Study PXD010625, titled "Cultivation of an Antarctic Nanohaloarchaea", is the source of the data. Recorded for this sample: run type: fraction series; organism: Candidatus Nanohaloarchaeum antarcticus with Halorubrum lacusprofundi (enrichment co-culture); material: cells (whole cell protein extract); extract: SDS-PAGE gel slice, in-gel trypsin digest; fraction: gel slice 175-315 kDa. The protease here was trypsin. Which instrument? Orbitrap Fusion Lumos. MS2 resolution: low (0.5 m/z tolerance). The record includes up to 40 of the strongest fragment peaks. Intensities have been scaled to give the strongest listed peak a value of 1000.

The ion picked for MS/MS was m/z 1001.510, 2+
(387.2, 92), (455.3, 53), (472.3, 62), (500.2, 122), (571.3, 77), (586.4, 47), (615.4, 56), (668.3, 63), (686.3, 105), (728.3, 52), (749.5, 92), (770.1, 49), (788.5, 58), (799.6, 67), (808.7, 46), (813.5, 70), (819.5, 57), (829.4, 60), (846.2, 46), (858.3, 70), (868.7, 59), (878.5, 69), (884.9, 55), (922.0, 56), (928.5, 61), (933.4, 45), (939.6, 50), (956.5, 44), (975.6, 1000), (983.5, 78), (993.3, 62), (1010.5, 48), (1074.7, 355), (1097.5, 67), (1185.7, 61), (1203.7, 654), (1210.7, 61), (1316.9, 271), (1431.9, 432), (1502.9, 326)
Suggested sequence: AAEDLADIEVPEYAQVIR (near certain)
PTMs: none
Calculated mass: 2001.0055 Da
Share of listed intensity explained: 77%
Residues whose order the peaks leave open: A1-D4, A14-R18
Ions assigned:
387.2 → b4
472.3 → a5
500.2 → b5
571.3 → b6
586.4 → y5
668.3 → b7-H2O
686.3 → b7
749.5 → y6
808.7 → y14(2+)
878.5 → y7
928.5 → b9
975.6 → y8
1010.5 → b10-NH3
1074.7 → y9
1185.7 → y10-H2O
1203.7 → y10
1316.9 → y11
1431.9 → y12
1502.9 → y13